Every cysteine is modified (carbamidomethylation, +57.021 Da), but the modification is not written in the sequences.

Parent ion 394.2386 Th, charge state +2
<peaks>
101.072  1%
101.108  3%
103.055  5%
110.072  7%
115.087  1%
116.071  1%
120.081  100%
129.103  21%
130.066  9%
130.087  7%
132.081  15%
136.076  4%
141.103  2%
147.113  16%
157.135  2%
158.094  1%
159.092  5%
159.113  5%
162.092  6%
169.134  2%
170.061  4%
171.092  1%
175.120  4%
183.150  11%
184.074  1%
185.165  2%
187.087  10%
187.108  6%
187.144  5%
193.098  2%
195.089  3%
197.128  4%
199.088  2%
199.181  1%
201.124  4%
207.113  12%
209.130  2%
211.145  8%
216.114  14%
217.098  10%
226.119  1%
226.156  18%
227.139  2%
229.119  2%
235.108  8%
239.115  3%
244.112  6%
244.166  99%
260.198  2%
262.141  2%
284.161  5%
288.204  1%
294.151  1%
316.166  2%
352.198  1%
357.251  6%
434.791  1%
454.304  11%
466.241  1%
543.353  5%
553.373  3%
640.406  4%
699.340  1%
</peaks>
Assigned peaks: 147.113 y1, 244.166 y2, 357.251 y3, 454.304 y4, 553.373 y5, 640.406 y6, 235.108 b2, 129.103 y1-H2O, 130.087 y1-NH3, 226.156 y2-H2O, 227.139 y2-NH3, 217.098 b2-H2O, 316.166 b3-H2O, 207.113 a2, 159.113 int SV-CO, 169.134 int VP-CO, 183.150 int PI-CO, 187.108 int SV, 197.128 int VP, 211.145 int PI, 284.161 int SVP, 101.108 imm. K, 120.081 imm. F
Rank 1: FSVPIPK
Estimated confidence: almost certain, 99%
Competing matches: none found
Modified residues: none
Monoisotopic mass: 786.4640 Da
Intensity explained: 72%
Bond coverage: 6 of 6
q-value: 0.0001
Source protein: Ribosome biogenesis protein nsa2 (rbg-52, Q7SGE1)
Location: 117-123
Taxon: Neurospora crassa

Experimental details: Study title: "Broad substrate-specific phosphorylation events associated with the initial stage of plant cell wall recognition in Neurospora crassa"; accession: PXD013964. The sample was taken from Neurospora crassa. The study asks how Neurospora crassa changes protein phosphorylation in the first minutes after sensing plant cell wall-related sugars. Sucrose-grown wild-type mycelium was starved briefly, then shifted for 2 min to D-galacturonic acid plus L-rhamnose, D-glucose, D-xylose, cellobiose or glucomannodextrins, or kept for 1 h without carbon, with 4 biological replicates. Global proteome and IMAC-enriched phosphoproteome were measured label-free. The enzyme used for digestion was trypsin. MS instrument: Q Exactive.